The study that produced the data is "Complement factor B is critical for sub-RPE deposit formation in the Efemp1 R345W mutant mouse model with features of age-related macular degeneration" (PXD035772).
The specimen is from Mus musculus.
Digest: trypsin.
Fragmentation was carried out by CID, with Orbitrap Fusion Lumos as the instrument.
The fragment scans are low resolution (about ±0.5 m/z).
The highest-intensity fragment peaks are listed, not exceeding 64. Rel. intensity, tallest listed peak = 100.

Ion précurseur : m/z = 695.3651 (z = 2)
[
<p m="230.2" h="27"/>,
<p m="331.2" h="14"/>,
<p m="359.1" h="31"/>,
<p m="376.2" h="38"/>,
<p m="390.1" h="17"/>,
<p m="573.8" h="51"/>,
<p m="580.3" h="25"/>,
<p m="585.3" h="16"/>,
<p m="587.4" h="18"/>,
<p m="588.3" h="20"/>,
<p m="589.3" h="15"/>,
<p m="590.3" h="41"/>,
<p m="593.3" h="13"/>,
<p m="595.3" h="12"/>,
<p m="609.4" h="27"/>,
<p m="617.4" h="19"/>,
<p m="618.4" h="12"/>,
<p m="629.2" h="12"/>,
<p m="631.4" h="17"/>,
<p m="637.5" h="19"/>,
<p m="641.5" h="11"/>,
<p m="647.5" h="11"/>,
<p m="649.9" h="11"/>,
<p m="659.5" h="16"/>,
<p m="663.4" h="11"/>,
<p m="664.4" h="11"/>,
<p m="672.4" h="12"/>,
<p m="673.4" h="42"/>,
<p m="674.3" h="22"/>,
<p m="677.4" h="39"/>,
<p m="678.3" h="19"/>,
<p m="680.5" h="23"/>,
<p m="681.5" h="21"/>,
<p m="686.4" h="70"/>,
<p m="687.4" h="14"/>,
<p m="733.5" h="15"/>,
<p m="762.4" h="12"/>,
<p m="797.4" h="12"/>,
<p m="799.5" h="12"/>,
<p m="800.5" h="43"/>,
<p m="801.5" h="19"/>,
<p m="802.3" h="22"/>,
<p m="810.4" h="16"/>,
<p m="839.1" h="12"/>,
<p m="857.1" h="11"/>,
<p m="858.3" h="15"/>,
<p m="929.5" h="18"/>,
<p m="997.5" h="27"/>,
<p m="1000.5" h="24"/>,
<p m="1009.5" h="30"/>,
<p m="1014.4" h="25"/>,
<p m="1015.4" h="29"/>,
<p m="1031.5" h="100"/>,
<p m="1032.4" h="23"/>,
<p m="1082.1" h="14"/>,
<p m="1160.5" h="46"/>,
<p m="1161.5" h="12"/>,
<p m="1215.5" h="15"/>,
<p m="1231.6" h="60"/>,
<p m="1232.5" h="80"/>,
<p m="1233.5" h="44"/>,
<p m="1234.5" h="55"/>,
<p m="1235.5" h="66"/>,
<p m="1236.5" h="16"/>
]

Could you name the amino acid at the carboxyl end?
K = lysine.

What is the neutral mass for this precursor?
The expression (m/z − 1.00728) × 2 evaluates to 1388.716 Da.

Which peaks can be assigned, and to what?
* 376.2 = y1
* 580.3 = y3
* 800.5 = y5
* 929.5 = y6
* 1000.5 = y7
* 390.1 = b1
* 590.3 = b3
* 810.4 = b5
* 1014.4 = b7
* 686.4 = parent-H2O 2+
* 801.5 = y5 isotope

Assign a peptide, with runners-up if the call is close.
1. (+229.16)-C(+57.02)AEGYGFK(+229.16) (near certain)

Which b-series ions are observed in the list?
b1, b3, b5 and b7.

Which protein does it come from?
Receptor-type tyrosine-protein phosphatase mu (Ptprm, P28828), residues 894 to 901.

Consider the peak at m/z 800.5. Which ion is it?
m/z: 800.5 | Ion: y5 | Description: the last 5 residues (GYGFK), charge 1+

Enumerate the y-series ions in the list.
y1, y3, y5, y6 and y7.